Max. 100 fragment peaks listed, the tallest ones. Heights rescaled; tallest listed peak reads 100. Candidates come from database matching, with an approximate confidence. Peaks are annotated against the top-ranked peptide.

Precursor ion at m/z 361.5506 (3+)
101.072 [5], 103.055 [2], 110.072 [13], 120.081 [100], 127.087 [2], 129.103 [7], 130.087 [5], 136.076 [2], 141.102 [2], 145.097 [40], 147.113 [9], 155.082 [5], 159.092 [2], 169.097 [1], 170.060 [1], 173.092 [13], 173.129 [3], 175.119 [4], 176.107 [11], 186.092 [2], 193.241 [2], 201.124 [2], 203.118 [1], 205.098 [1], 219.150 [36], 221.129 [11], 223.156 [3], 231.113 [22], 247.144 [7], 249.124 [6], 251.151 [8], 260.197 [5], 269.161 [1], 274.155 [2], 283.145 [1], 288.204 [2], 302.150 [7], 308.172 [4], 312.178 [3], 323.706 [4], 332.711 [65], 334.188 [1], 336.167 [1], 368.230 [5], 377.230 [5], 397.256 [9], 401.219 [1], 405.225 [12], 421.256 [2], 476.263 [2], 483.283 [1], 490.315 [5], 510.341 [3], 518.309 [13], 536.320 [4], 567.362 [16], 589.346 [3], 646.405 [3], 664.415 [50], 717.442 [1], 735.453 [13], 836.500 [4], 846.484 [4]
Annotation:
m/z 110.07: Imm-H
m/z 120.08: Imm-F
m/z 127.09: int(PG-CO)
m/z 129.10: y1-H2O+
m/z 130.09: y1-NH3+
m/z 141.10: int(AP-CO)
m/z 145.10: int(TA-CO)
m/z 147.11: y1+
m/z 155.08: int(PG)
m/z 169.10: int(AP)
m/z 173.09: int(TA)
m/z 219.15: a2+
m/z 221.13: int(FT-CO)
m/z 223.16: int(LH-CO)
m/z 231.11: int(FT-H2O)
m/z 247.14: b2+
m/z 249.12: int(FT)
m/z 251.15: int(LH)
m/z 260.20: y2+
m/z 308.17: int(GLH)
m/z 332.71: y6++
m/z 368.23: y7++
m/z 397.26: y3+
m/z 401.22: b4-H2O+
m/z 405.23: int(PGLH)
m/z 421.26: int(GLHL)
m/z 483.28: y9-H2O++
m/z 510.34: y4+
m/z 518.31: int(PGLHL)
m/z 567.36: y5+
m/z 664.42: y6+
m/z 735.45: y7+
m/z 836.50: y8+
Best candidate: VFTAPGLHLK (near certain, 99%)
PTMs: none | Formula: C52H83N13O12 | Calculated mass: 1081.6284 Da | Share of listed intensity explained: 85% | Protein: Angiotensinogen (AGT, P01019) | Residues: 202-211 | Protein's organism: Homo sapiens | Measured neutral mass: 1081.630 Da

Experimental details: This one is from Homo sapiens. Experimental condition: material: blood plasma. Fragmentation | HCD.